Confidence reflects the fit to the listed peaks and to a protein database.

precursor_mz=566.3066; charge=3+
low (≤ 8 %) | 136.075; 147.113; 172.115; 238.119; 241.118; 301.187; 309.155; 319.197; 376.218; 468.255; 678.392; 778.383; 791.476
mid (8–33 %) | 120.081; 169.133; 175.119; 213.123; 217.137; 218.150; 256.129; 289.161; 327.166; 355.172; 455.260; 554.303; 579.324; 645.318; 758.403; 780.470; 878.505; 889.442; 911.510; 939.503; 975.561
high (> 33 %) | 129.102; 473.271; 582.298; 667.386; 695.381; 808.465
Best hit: (+26.02)-RGDINLLMLGDPGTAK
Probability correct: 0.85
Other contenders: something else [0.15]
Precursor mass error: +0.1 ppm
Matched intensity: 79%
Backbone bonds with an ion: 12 of 15
Protein: DNA replication licensing factor MCM5 (MCM5, P33992)
Position in protein: 372-387
Precursor neutral mass: 1695.898 Da
Ion assignments: 473.27 (y5); 582.30 (b5); 695.38 (b6); 667.39 (a6); 129.10 (y1-H2O); 808.47 (b7); 780.47 (a7); 939.50 (b8); 911.51 (a8); 645.32 (y7); 455.26 (y5-H2O); 355.17 (b3); 256.13 (internal PGT); 889.44 (y9); 758.40 (y8); 327.17 (internal PGTA); 554.30 (a5); 218.15 (y2); 468.26 (b4); 301.19 (y3-H2O); 238.12 (internal PGT-H2O); 319.20 (y3); 376.22 (y4); 147.11 (y1)

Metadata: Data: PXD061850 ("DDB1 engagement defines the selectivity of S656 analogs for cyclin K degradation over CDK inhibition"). The sample was taken from Homo sapiens. Recorded for this sample: strain: OCI-AML5; material: cells. The protease here was trypsin. Fragmentation: HCD; instrument: Q Exactive HF.